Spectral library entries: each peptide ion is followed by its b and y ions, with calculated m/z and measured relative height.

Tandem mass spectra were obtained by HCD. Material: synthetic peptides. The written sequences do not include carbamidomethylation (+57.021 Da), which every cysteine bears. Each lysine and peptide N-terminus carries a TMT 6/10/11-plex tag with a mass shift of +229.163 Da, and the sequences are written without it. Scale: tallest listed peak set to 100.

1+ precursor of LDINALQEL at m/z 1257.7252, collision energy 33
132.1019(1) [y1+] 343.2543(27) [b1+] 389.2031(2) [y3+]
458.2812(100) [b2+] 571.3653(35) [b3+] 685.4082(71) [b4+]
756.4453(92) [b5+] 869.5294(66) [b6+] 997.5880(38) [b7+]
1126.6306(30) [b8+]

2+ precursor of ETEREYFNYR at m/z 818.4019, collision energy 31
175.1190(84) [y1+] 338.1823(16) [y2+] 359.2128(25) [b1+]
452.2252(16) [y3+] 460.2605(12) [b2+] 524.2540(25) [y7++]
589.3031(44) [b3+] 599.2936(16) [y4+] 639.2991(100) [y9++]
649.8144(16) [b8++] 731.3460(50) [b9++] 745.4042(9) [b4+]
762.3569(66) [y5+] 874.4468(28) [b5+] 891.3995(50) [y6+]
1047.5006(28) [y7+] 1277.5909(19) [y9+] 1298.6215(31) [b8+]
1461.6848(75) [b9+]

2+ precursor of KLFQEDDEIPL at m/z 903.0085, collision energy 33
229.1547(58) [y2+] 342.2387(2) [y3+] 552.8445(3) [b5++]
587.4281(3) [b1+] 610.3580(10) [b6++] 667.8715(33) [b7++]
700.5121(2) [b2+] 732.3928(100) [b8++] 788.9348(32) [b9++]
975.6392(1) [b4+] 1219.7087(1) [b6+] 1334.7356(2) [b7+]
1463.7782(8) [b8+] 1576.8623(5) [b9+]

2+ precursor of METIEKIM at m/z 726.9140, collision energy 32
361.2107(31) [b1+] 490.2533(39) [b2+] 591.3010(27) [b3+]
595.8464(97) [b6++] 620.4003(34) [y3+] 652.3884(100) [b7++]
704.3850(29) [b4+] 749.4429(29) [y4+] 833.4276(43) [b5+]
862.5269(24) [y5+] 963.5746(50) [y6+] 1092.6172(41) [y7+]

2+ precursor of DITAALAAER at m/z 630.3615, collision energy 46
175.1190(86) [y1+] 304.1616(9) [y2+] 345.1971(89) [b1+]
351.2007(2) [y7++] 375.1987(9) [y3+] 446.2358(10) [y4+]
458.2812(25) [b2+] 559.3289(44) [b3+] 630.3569(92) [y6+]
701.4031(100) [b5+] 802.4418(8) [y8+] 814.4872(17) [b6+]
885.5243(4) [b7+] 915.5258(20) [y9+]

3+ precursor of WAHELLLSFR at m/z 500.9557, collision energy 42
175.1190(30) [y1+] 312.6764(65) [b3++] 322.1874(6) [y2+]
377.1977(49) [b4++] 409.2194(19) [y3+] 416.2495(42) [b1+]
433.7397(11) [b5++] 487.2866(100) [b2+] 522.3035(36) [y4+]
624.3455(24) [b3+] 635.3875(36) [y5+] 748.4716(23) [y6+]
753.3881(9) [b4+] 866.4722(2) [b5+] 877.5142(11) [y7+]

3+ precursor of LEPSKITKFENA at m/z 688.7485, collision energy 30
204.0979(3) [y2+] 343.2543(45) [b1+] 472.2969(96) [b2+]
507.3234(23) [b5++] 563.8654(30) [b6++] 569.3496(3) [b3+]
614.3893(12) [b7++] 704.9318(6) [y8++] 796.9742(100) [y10++]
837.4668(7) [y5+] 861.4955(39) [y11++] 938.5145(13) [y6+]
1051.5985(7) [y7+]